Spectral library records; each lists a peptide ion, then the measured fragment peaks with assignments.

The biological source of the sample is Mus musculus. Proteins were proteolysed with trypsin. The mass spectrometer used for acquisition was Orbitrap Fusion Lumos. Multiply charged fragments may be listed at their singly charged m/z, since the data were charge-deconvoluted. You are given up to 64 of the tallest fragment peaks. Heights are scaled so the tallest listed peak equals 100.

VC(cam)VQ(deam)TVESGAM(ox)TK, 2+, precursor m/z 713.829
```text
* pico 455.159 intens. 100.0
* pico 1167.552 intens. 85.5 y(11)
* pico 260.106 intens. 64.2 b(2)
* pico 1068.484 intens. 53.8 y(10)
* pico 371.227 intens. 49.8
* pico 939.443 intens. 47.3 y(9)
* pico 260.196 intens. 36.1
* pico 496.243 intens. 31.7
* pico 589.334 intens. 30.8
* pico 237.134 intens. 24.9
* pico 875.445 intens. 24.5 y(9)-CH4SO
* pico 236.139 intens. 23.9
* pico 704.827 intens. 21.0 parent-H2O^2
* pico 610.286 intens. 20.8 y(6)
* pico 838.396 intens. 17.0 y(8)
* pico 1103.557 intens. 13.8 y(11)-CH4SO
* pico 136.076 intens. 12.5
* pico 568.239 intens. 11.3
* pico 488.216 intens. 10.5 b(4)
* pico 739.330 intens. 10.4 y(7)
* pico 129.102 intens. 9.7 y(1)-H2O
* pico 232.111 intens. 9.6 a(2)
* pico 477.271 intens. 8.9
* pico 571.252 intens. 8.5 b(5)-H2O
* pico 567.279 intens. 8.4
* pico 651.953 intens. 8.2
* pico 400.185 intens. 8.0
* pico 708.320 intens. 7.9
* pico 268.165 intens. 7.6
* pico 560.276 intens. 7.2
* pico 359.174 intens. 7.2 b(3)
* pico 659.346 intens. 7.1
* pico 290.145 intens. 6.8
* pico 707.320 intens. 6.7
* pico 190.052 intens. 6.5
* pico 308.124 intens. 6.4
* pico 999.473 intens. 6.2
* pico 178.285 intens. 6.2
* pico 894.426 intens. 6.0
* pico 175.118 intens. 5.9
* pico 427.165 intens. 5.5
* pico 636.235 intens. 5.3
* pico 540.263 intens. 5.1
* pico 884.193 intens. 5.0
* pico 844.399 intens. 5.0
* pico 243.079 intens. 4.7
* pico 320.123 intens. 4.5
* pico 466.144 intens. 4.5
* pico 314.134 intens. 4.4
* pico 219.113 intens. 4.4
* pico 209.139 intens. 4.3
* pico 269.848 intens. 4.3
* pico 339.678 intens. 4.1
* pico 224.459 intens. 4.1
* pico 214.464 intens. 4.0
* pico 150.969 intens. 3.7
* pico 110.071 intens. 3.6
* pico 117.102 intens. 3.5
* pico 161.767 intens. 3.3
* pico 127.821 intens. 3.1
* pico 144.717 intens. 3.0
* pico 119.289 intens. 3.0
```
Certainty: 0.99

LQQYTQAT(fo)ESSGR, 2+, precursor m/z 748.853
```text
* pico 1255.553 intens. 100.0 y(11)
* pico 964.431 intens. 70.4 y(9)
* pico 1127.495 intens. 64.9 y(10)
* pico 677.208 intens. 41.9
* pico 242.150 intens. 34.9 b(2)
* pico 735.325 intens. 29.8 y(7)
* pico 1237.542 intens. 28.4 y(11)-H2O
* pico 863.384 intens. 25.5 y(8)
* pico 605.188 intens. 22.9
* pico 370.208 intens. 17.2 b(3)
* pico 1365.600 intens. 13.6 y(12)-H2O
* pico 1238.527 intens. 13.4 y(11)-NH3
* pico 499.168 intens. 11.8
* pico 131.118 intens. 11.0
* pico 1095.544 intens. 10.1
* pico 1461.655 intens. 9.3
* pico 225.123 intens. 8.3 b(2)-NH3
* pico 664.288 intens. 7.8 y(6)
* pico 739.377 intens. 5.1
* pico 406.203 intens. 5.0 y(4)
* pico 646.277 intens. 4.8 y(6)-H2O
* pico 264.133 intens. 4.6 int QY-CO
* pico 739.869 intens. 4.5
* pico 1366.583 intens. 4.2 y(12)-NH3
* pico 353.182 intens. 4.0 b(3)-NH3
* pico 427.148 intens. 3.9
* pico 575.240 intens. 3.8
* pico 1210.602 intens. 3.3
* pico 292.129 intens. 3.1 int QY
* pico 846.356 intens. 3.0 y(8)-NH3
* pico 136.076 intens. 2.9 immonium Y
* pico 129.102 intens. 2.8
* pico 535.245 intens. 2.3 y(5)
* pico 722.824 intens. 2.3
* pico 1110.547 intens. 2.1
* pico 533.271 intens. 1.9 b(4)
* pico 110.071 intens. 1.9
* pico 548.778 intens. 1.7
* pico 208.096 intens. 1.6
* pico 674.791 intens. 1.5
* pico 605.809 intens. 1.4
* pico 504.209 intens. 1.4
* pico 486.198 intens. 1.4
* pico 214.154 intens. 1.4 a(2)
* pico 319.172 intens. 1.4 y(3)
* pico 634.316 intens. 1.3 b(5)
* pico 686.743 intens. 1.3
* pico 655.342 intens. 1.3
* pico 276.154 intens. 1.2
* pico 375.167 intens. 1.2
* pico 730.418 intens. 1.2
* pico 740.341 intens. 1.2 parent-NH3^2
* pico 1081.481 intens. 1.2
* pico 258.159 intens. 1.1
* pico 518.282 intens. 1.1
* pico 841.425 intens. 1.1
* pico 147.112 intens. 1.1
* pico 403.162 intens. 1.1
* pico 344.144 intens. 1.0
* pico 742.994 intens. 1.0
* pico 689.318 intens. 1.0
* pico 489.237 intens. 1.0
* pico 275.207 intens. 1.0
* pico 178.292 intens. 1.0
```
Certainty: 0.90

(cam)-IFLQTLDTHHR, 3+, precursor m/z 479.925
```text
* pico 367.233 intens. 100.0
* pico 143.118 intens. 28.7 a(1)
* pico 1120.584 intens. 23.0 y(9)
* pico 339.238 intens. 20.4
* pico 254.149 intens. 19.5
* pico 1267.652 intens. 19.4 y(10)
* pico 274.187 intens. 18.5
* pico 863.402 intens. 17.6
* pico 486.267 intens. 17.5
* pico 879.441 intens. 17.1 y(7)
* pico 322.212 intens. 15.1
* pico 197.128 intens. 15.1
* pico 764.335 intens. 14.9
* pico 452.322 intens. 14.5
* pico 290.186 intens. 11.1 a(2)
* pico 310.212 intens. 10.9
* pico 171.113 intens. 10.4 b(1)
* pico 990.478 intens. 10.2 y(8)-NH3
* pico 1007.498 intens. 9.6 y(8)
* pico 882.467 intens. 9.5
* pico 435.296 intens. 8.7
* pico 243.637 intens. 8.2
* pico 284.196 intens. 7.2
* pico 665.309 intens. 7.0 y(5)
* pico 265.187 intens. 6.5
* pico 934.438 intens. 6.3
* pico 733.346 intens. 6.2
* pico 1237.634 intens. 6.1
* pico 239.175 intens. 4.8
* pico 538.240 intens. 4.4
* pico 462.210 intens. 4.4
* pico 1276.690 intens. 4.3
* pico 175.119 intens. 4.3 y(1)
* pico 237.123 intens. 4.1
* pico 958.288 intens. 4.1
* pico 199.180 intens. 3.9
* pico 557.304 intens. 3.8
* pico 495.248 intens. 3.7 y(8)-H2O^2
* pico 550.284 intens. 3.6 y(4)
* pico 1279.653 intens. 3.6
* pico 318.181 intens. 3.3 b(2)
* pico 312.177 intens. 3.2 y(2)
* pico 636.383 intens. 3.2
* pico 778.393 intens. 3.2 y(6)
* pico 110.071 intens. 3.1 immonium H
* pico 389.215 intens. 3.1 int FLQ
* pico 1102.575 intens. 2.9 y(9)-H2O
* pico 120.081 intens. 2.9 immonium F
* pico 129.102 intens. 2.7
* pico 130.065 intens. 2.6
* pico 242.149 intens. 2.5
* pico 1249.637 intens. 2.4 y(10)-H2O
* pico 835.403 intens. 2.4
* pico 349.223 intens. 2.3
* pico 356.171 intens. 2.3
* pico 644.433 intens. 2.2
* pico 245.164 intens. 2.2
* pico 1308.670 intens. 2.2
* pico 233.164 intens. 2.2
* pico 147.113 intens. 2.1
* pico 136.076 intens. 1.9
* pico 378.275 intens. 1.8
* pico 155.081 intens. 1.8
* pico 688.361 intens. 1.8
```
Certainty: 0.85

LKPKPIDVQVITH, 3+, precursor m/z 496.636
```text
* pico 1021.565 intens. 100.0 y(9)
* pico 129.102 intens. 97.6
* pico 1246.712 intens. 76.3 y(11)
* pico 444.744 intens. 64.5
* pico 226.154 intens. 28.0
* pico 674.386 intens. 23.6
* pico 242.186 intens. 17.1 b(2)
* pico 231.112 intens. 16.0
* pico 187.107 intens. 14.4
* pico 257.123 intens. 10.9 y(2)
* pico 387.232 intens. 10.4
* pico 763.431 intens. 9.4
* pico 247.107 intens. 9.0
* pico 1149.660 intens. 8.7 y(10)
* pico 597.337 intens. 8.5 y(5)
* pico 156.076 intens. 8.3 y(1)
* pico 469.276 intens. 8.1 y(4)
* pico 147.112 intens. 7.7
* pico 701.419 intens. 7.5
* pico 120.080 intens. 7.3
* pico 818.424 intens. 7.0
* pico 370.208 intens. 6.4 y(3)
* pico 700.366 intens. 6.4
* pico 713.453 intens. 6.0
* pico 792.498 intens. 5.9 b(7)
* pico 551.320 intens. 5.7 int PKPID
* pico 218.149 intens. 5.5
* pico 178.291 intens. 5.2
* pico 696.337 intens. 4.1
* pico 624.308 intens. 3.5
* pico 572.377 intens. 3.4
* pico 811.432 intens. 3.4 y(7)
* pico 136.075 intens. 3.2
* pico 444.318 intens. 3.1
* pico 580.310 intens. 2.8 y(5)-NH3
* pico 650.387 intens. 2.7 int PKPIDV
* pico 251.102 intens. 2.5
* pico 765.452 intens. 2.5
* pico 652.365 intens. 2.4 int PIDVQV
* pico 331.233 intens. 2.4
* pico 615.851 intens. 2.4
* pico 200.139 intens. 2.4
* pico 130.086 intens. 2.3
* pico 251.121 intens. 2.3
* pico 312.659 intens. 2.2
* pico 778.447 intens. 2.2
* pico 587.284 intens. 2.1
* pico 125.107 intens. 2.1
* pico 696.400 intens. 2.1 y(6)
* pico 688.405 intens. 1.8
* pico 265.118 intens. 1.7
* pico 745.426 intens. 1.7
* pico 486.235 intens. 1.6
* pico 560.274 intens. 1.6
* pico 891.567 intens. 1.6 b(8)
* pico 199.179 intens. 1.6
* pico 221.286 intens. 1.5
* pico 239.114 intens. 1.4 y(2)-H2O
* pico 714.352 intens. 1.4
* pico 217.135 intens. 1.4
* pico 279.116 intens. 1.4
* pico 847.434 intens. 1.4
* pico 648.336 intens. 1.4
* pico 110.071 intens. 1.4 immonium H
```
Certainty: 0.99